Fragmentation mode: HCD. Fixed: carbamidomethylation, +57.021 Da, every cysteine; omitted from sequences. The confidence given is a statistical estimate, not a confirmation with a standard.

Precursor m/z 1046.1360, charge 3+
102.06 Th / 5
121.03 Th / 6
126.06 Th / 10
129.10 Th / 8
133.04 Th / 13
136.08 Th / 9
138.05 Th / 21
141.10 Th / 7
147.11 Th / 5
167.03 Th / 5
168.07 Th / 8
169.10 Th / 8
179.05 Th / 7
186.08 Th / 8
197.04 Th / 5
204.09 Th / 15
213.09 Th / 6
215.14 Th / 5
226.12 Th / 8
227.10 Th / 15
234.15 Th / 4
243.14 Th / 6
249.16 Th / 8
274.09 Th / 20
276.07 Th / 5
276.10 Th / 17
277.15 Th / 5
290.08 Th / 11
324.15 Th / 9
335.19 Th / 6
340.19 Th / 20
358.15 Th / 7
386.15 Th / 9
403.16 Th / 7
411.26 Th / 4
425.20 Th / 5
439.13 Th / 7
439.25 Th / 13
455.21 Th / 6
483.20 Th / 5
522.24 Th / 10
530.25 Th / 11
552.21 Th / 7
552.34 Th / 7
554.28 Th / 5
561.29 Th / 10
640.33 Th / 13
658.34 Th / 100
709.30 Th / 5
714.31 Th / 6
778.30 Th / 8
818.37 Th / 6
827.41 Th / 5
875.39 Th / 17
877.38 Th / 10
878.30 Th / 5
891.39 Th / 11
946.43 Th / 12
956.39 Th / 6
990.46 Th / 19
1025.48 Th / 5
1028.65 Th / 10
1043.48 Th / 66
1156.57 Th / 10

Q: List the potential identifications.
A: IYCDPELVLEEGCCEILPAGCPPETSK (99%)

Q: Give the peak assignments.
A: 147.11 is y(1) | 234.15 is y(2) | 335.19 is y(3) | 561.29 is y(5) | 658.34 is y(6) | 818.37 is y(7) | 875.39 is y(8) | 946.43 is y(9) | 1043.48 is y(10) | 522.24 is y(10)^2 | 1156.57 is y(11) | 277.15 is b(2) | 552.21 is b(4) | 778.30 is b(6) | 891.39 is b(7) | 990.46 is b(8) | 129.10 is y(1)-H2O | 640.33 is y(6)-H2O | 1025.48 is y(10)-H2O | 249.16 is a(2) | 141.10 is internal PA-CO | 169.10 is internal PA | 213.09 is internal DP | 215.14 is internal EL-CO | 226.12 is internal PAG | 227.10 is internal PE | 243.14 is internal EL | 276.07 is internal CD | 290.08 is internal CE | 324.15 is internal PPE | 340.19 is internal PEL | 386.15 is internal PAGC | 403.16 is internal CEI | 425.20 is internal PPET | 439.13 is internal YCD | 439.25 is internal PELV | 455.21 is internal DPEL | 483.20 is internal PAGCP | 552.34 is internal PELVL | 102.06 is Imm-E | 133.04 is Imm-C(cam) | 136.08 is Imm-Y

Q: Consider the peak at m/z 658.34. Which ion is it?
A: The identity of the m/z 658.34 peak is y(6): the last 6 residues (PPETSK), charge 1+.